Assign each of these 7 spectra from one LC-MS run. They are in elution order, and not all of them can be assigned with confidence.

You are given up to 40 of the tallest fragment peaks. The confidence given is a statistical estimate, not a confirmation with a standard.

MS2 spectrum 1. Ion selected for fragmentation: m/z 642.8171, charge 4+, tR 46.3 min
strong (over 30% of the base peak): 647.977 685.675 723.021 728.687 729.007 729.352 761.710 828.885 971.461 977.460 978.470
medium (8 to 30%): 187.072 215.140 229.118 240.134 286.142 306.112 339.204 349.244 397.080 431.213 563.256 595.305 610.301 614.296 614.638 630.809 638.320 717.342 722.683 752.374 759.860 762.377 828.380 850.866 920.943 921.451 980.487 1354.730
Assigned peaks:
431.213,y_7++
630.809,y_10++ +RQD
759.860,y_12++ +EE
828.380,y_13++ +H
920.943,y_15++ +GK
614.296,y_15+++
971.461,y_16++ +T
647.977,y_16+++
685.675,y_17+++ +I
728.687,y_18+++ +E
761.710,y_19+++ +V
187.072,b_2 +EG
286.142,b_3 +V
978.470,b_17-H2O++
638.320,precursor-H2O++++
215.140,int(IT)
229.118,int(VE)
921.451,y_15++ isotope
Match: EGVVEITGKHEERQDEHGYISR (probable)
Molecular formula: C108H170N34O39 | Source protein: Heat shock protein beta-1 (Hspb1, P14602) | Observed mass: 2567.239 Da

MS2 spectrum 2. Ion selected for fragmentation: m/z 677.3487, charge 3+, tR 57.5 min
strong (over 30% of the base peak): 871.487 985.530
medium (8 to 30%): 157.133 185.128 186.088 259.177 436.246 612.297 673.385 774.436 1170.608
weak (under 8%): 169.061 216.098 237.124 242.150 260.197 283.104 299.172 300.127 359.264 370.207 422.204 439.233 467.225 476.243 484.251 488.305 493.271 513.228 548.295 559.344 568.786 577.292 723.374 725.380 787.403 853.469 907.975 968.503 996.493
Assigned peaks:
723.374,y_14++
787.403,y_15++ +Q
907.975,y_18++ +GAI
216.098,b_2 +SQ
439.233,b_5-H2O
Match: SQGAIQGRPPYAASAEEVAK (possible)
Observed mass: 2029.024 Da

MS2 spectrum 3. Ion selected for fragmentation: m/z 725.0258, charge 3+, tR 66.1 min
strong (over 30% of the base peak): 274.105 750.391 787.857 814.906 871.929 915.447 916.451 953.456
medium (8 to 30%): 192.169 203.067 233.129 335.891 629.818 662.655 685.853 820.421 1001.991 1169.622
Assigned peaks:
685.853,y_12++
750.391,y_13++ +E
814.906,y_14++ +E
871.929,y_15++ +N
953.456,y_16++ +Y
1001.991,y_17++ +P
916.451,b_8
Match: LGPYNEELRAQQEAEAAQR (probable)
Molecular formula: C91H145N29O33 | Source protein: Tubulin-folding cofactor B (Tbcb, Q9D1E6) | Observed mass: 2172.056 Da

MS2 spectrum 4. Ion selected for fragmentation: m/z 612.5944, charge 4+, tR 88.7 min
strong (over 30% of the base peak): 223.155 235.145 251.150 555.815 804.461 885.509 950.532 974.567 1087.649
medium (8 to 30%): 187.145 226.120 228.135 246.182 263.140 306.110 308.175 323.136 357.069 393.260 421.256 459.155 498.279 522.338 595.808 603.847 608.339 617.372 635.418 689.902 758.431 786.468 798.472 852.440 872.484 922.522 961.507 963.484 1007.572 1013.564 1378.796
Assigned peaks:
922.522,y_8
308.175,y_8+++
758.431,y_13++
872.484,y_15++ +EV
950.532,y_17++ +GV
263.140,b_2 +YV
1378.796,b_13
689.902,b_13++
235.145,a_2
608.339,precursor-NH3++++
Match: YVATLGVEVHPLVFHTNRGPIK (probable)
Molecular formula: C114H179N31O29 | Source protein: GTP-binding nuclear protein Ran (Ran, P62827) | Observed mass: 2446.348 Da

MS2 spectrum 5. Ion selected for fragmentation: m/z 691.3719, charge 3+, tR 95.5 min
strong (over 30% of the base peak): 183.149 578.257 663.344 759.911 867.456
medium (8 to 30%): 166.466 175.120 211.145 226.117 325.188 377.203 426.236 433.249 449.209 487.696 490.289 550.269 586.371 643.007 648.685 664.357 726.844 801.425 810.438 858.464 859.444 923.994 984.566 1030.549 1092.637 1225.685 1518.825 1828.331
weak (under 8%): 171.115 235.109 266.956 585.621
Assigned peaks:
377.203,y_3 +TEK
490.289,y_4 +L
1518.825,y_13
759.911,y_13++
810.438,y_14++ +T
867.456,y_15++ +N
923.994,y_16++ +L
648.685,y_17+++ +P
226.117,b_3 +GAP
801.425,y_14-H2O++
858.464,y_15-H2O++
325.188,int(PLN)
426.236,int(PLNT)
Match: GAPLNTPVTEDRFAILTEK (probable)
Molecular formula: C92H150N24O30 | Source protein: Electron transfer flavoprotein-ubiquinone oxidoreductase, mitochondrial (Etfdh, Q921G7) | Observed mass: 2071.094 Da

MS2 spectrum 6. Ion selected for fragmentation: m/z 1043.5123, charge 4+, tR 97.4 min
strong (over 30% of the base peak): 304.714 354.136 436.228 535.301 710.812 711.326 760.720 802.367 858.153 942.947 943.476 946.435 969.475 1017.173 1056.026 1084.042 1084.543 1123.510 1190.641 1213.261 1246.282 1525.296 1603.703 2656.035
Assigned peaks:
1603.703,y_15
802.367,y_15++
942.947,y_18++ +PAL
1084.042,y_21++ +GPK
760.720,y_22+++ +L
436.228,b_4
535.301,b_5 +V
1123.510,b_11
710.812,b_14++ +PEA
946.435,b_18++
1084.543,y_21++ isotope
Match: AQVHVSEEGGEPEAMLQVLGPKPALPEGTEDTAKEDAANR (possible)
Observed mass: 4170.020 Da

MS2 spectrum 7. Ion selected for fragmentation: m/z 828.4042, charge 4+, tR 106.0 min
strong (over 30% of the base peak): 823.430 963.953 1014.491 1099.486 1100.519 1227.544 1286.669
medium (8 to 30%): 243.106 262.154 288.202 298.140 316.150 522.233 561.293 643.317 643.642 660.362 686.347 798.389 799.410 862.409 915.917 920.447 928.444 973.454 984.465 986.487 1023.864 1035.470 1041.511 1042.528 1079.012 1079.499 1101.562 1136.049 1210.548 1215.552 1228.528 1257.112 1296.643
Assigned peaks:
262.154,y_2 +SR
522.233,y_4 +ME
973.454,y_8
963.953,y_17++
1014.491,y_18++ +T
1079.012,y_19++ +E
243.106,b_2 +NQ
799.410,b_8
928.444,b_9 +E
1041.511,b_10 +I
Match: NQPGSTLTEILETPATGQQELEHAKDMESR (probable)
Molecular formula: C137H224N40O53S | Source protein: Ras GTPase-activating-like protein IQGAP2 (Iqgap2, Q3UQ44) | Observed mass: 3309.588 Da

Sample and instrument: The sample is from Mus musculus. Digestion enzyme: trypsin. Spectra from Orbitrap Exploris 480, fragmentation method HCD.